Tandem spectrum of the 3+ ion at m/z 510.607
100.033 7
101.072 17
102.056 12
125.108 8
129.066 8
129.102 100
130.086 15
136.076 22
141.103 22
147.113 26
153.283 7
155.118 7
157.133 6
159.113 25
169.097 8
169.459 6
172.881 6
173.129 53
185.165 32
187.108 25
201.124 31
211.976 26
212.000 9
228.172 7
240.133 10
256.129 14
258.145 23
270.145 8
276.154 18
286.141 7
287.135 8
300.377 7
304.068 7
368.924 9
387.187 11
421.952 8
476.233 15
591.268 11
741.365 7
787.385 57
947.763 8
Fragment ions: y1 +K (147.113), y2 +E (276.154), y4 +AE (476.233), y5 +D (591.268), y7 +PV (787.385), b2 +LS (201.124), y1-H2O (129.102), y1-NH3 (130.086), y2-H2O (258.145), y3-H2O (387.187), y5-H2O^2 (287.135), b3-H2O (270.145), a2 (173.129), internal VDA (286.141), immonium E (102.056)
Peptide: LSSVVKEPVDAEEK
Match confidence: highly likely
Modifications: none; Chemical formula: C66H112N16O25; Theoretical neutral mass: 1528.7985 Da; Matched intensity: 55%; Backbone bonds with an ion: 6 of 13; Neutral mass: 1528.799 Da; Order taken from the database: L1-S2, S3-E7, P8-V9, A11-E12

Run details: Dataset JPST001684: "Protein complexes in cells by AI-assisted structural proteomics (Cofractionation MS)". Origin (species): Bacillus subtilis subsp. subtilis str. 168. Recorded for this sample: strain: 168. The digest was prepared with trypsin. The experiment used Q Exactive as its mass spectrometer.